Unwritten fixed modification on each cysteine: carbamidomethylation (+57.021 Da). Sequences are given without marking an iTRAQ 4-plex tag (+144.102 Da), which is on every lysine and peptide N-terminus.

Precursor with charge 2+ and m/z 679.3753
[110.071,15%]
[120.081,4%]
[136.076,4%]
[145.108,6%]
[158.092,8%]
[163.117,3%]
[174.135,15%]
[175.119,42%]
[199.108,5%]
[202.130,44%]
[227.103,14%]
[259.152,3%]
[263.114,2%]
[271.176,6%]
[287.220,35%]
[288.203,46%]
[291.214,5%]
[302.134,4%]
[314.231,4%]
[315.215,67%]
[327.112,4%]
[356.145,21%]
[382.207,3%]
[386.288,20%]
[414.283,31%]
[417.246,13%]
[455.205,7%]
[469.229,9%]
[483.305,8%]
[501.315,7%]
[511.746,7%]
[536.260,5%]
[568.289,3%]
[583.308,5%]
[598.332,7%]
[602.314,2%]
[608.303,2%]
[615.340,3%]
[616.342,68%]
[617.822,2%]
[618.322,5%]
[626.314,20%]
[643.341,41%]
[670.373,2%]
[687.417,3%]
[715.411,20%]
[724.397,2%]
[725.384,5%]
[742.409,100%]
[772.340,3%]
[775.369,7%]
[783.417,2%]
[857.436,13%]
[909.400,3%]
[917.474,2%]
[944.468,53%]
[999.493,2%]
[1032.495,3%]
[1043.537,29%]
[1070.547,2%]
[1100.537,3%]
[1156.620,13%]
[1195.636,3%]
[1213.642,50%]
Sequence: GLVSDVPEELR
Estimated confidence: confident
Other possibilities: none close
Modified residues: only the fixed ones | Calculated monoisotopic mass: 1356.7371 Da | Precursor mass error: -0.8 ppm | Explained intensity: 83% | Cleavages seen: 9 of 10 | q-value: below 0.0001 | Precursor neutral mass: 1356.736 Da | Order not fixed by the main ion series: P7-E8
Peak annotations:
- 742.41: y6
- 616.34: b5
- 315.22: b2
- 944.47: y8
- 288.20: y2
- 202.13: b1
- 175.12: y1
- 643.34: y5
- 287.22: a2
- 414.28: b3
- 1043.54: y9
- 356.15: internal PEE
- 386.29: a3
- 715.41: b6
- 626.31: y5-NH3
- 174.14: a1
- 227.10: internal PE
- 857.44: y7
- 417.25: y3
- 1156.62: y10
- 469.23: internal PEEL
- 483.31: b4-H2O
- 158.09: y1-NH3
- 598.33: b5-H2O
- 501.32: b4
- 271.18: y2-NH3
- 145.11: whole tag
- 725.38: y6-NH3
- 199.11: internal PE-CO
- 302.13: internal VSD
- 687.42: a6
- 1070.55: b9
- 724.40: y6-H2O
- 670.37: parent-H2O^2

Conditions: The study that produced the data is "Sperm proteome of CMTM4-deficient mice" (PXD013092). Taxon: Mus musculus. Sample details: material: sperm; itraq mix: Cmtm4 knockout and wild type. Digested with trypsin. Instrument | Q Exactive.